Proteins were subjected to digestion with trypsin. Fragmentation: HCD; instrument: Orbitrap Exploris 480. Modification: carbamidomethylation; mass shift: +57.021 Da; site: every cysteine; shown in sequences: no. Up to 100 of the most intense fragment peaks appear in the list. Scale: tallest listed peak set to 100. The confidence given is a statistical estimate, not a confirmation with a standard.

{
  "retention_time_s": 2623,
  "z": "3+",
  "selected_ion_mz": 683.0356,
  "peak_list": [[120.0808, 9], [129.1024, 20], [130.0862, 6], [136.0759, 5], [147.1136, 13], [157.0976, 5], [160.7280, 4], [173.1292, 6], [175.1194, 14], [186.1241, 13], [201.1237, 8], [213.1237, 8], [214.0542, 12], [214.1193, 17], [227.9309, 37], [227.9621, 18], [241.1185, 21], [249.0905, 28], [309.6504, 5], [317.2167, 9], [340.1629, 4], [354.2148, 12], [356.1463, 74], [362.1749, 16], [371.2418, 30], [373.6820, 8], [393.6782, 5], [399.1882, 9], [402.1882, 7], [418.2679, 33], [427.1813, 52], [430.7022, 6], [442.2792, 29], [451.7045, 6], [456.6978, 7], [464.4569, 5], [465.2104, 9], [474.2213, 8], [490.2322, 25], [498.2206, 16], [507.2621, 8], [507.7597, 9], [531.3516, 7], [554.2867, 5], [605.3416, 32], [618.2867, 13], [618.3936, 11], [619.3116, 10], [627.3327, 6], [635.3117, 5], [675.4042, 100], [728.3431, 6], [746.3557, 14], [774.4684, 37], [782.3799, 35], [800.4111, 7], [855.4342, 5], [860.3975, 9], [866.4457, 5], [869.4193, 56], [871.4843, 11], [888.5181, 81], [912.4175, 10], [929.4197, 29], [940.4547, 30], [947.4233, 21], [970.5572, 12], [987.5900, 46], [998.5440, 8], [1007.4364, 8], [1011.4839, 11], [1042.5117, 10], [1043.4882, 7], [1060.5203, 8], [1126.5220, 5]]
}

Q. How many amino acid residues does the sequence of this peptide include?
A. 20 residues long.

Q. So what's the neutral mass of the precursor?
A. By the relation M = (m/z − 1.00728) × 3, M is 2046.085 Da.

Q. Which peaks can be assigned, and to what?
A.
- 129.1024: y1-H2O
- 130.0862: y1-NH3
- 147.1136: y1
- 157.0976: int VG
- 186.1241: int VN-CO
- 201.1237: y4-NH3++
- 214.1193: int VN
- 249.0905: b2
- 317.2167: y3
- 362.1749: b3
- 418.2679: y4
- 490.2322: b4
- 531.3516: y5
- 618.2867: b5
- 618.3936: y6
- 675.4042: y7
- 728.3431: b6-H2O
- 746.3557: b6
- 774.4684: y8
- 860.3975: b8
- 871.4843: y9-NH3
- 888.5181: y9
- 929.4197: b9-H2O
- 947.4233: b9
- 970.5572: y10-NH3
- 987.5900: y10
- 1042.5117: b10-H2O
- 1043.4882: b10-NH3
- 1060.5203: b10

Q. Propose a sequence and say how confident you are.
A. TM(+15.99)IQQQGGSIVNVGSITGLK
ID confidence: 99%

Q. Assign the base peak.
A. It is y7 at m/z 675.4042: the last 7 residues (GSITGLK), charge 1+.

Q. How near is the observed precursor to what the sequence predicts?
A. Referenced to the computed m/z of 683.0333, the error is +3.4 ppm.

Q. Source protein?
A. 3-ketoacyl-[acyl-carrier-protein] reductase beta subunit (Cbr4, A0AAX6TKT3, Heterocephalus glaber), residues 154 to 173.

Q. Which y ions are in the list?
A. y1, y3, y4, y5, y6, y7, y8, y9 and y10.